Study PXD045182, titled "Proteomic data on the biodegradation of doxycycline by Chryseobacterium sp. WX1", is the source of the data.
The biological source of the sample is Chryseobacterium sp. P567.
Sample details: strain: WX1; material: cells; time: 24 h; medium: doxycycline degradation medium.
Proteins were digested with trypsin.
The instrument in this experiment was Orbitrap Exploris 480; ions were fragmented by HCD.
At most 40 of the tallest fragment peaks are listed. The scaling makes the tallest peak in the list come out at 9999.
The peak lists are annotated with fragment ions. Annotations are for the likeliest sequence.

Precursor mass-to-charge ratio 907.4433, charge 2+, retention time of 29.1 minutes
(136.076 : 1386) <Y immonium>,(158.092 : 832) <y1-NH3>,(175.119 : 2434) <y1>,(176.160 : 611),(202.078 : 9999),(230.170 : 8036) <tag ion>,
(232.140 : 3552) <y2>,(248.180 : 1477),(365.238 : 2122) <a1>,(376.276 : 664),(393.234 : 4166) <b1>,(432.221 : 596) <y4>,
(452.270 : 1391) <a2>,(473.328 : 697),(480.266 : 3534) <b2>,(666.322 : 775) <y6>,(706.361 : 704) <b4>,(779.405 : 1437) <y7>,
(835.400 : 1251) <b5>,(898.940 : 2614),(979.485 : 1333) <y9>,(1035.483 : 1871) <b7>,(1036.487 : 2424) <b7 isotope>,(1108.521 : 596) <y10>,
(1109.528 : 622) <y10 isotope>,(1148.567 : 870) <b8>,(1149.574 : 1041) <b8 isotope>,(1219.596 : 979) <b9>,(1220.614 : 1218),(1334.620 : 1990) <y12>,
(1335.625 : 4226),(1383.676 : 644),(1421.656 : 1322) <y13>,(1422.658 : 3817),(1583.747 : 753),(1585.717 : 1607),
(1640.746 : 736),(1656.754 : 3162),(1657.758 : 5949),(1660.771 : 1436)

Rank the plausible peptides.
(tmt)-YSPEEAEIAYAEGR
Reliability: 0.99
Close rivals: -

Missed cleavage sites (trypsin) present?
Zero missed sites.